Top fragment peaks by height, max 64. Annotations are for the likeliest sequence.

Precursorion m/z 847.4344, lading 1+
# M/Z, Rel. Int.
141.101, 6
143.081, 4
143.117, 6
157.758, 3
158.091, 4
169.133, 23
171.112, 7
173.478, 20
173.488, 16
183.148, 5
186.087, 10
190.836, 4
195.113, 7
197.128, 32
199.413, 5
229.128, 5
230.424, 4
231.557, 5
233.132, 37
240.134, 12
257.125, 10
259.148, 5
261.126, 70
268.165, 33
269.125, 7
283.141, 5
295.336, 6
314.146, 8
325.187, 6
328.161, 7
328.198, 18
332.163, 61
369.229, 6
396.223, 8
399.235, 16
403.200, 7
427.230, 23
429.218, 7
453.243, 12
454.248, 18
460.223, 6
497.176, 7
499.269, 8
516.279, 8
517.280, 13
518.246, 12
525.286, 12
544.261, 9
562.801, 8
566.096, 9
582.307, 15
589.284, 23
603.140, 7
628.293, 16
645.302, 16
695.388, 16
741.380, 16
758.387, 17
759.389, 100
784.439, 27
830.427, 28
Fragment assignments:
y7: 516.279
b2: 261.126
b3: 332.163
b4: 403.200
b5: 460.223
b8: 645.302
b9: 758.387
b2-CH4SO: 197.128
b3-CH4SO: 268.165
b5-CH4SO: 396.223
b6-CH4SO: 453.243
a2: 233.132
int. AGG: 186.087
int. AAGG: 257.125
Candidate sequences:
- M[+15.9949]LAAGGAGLA - 80%
- AGGAGLAM[+15.9949]AL - 15%
Precursor neutral mass: 846.427 Da

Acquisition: Source species: Homo sapiens. Sample conditions: run type: fraction series; strain: SK-N-MC expressing HLA-A*02:01; material: cells; health: Ewing sarcoma; treatment: untreated; extract: HLA class I peptides (bb7.2 immunoprecipitation); fraction: 5. A protease was not used on the sample before the peptides were measured. Acquired on Orbitrap Fusion.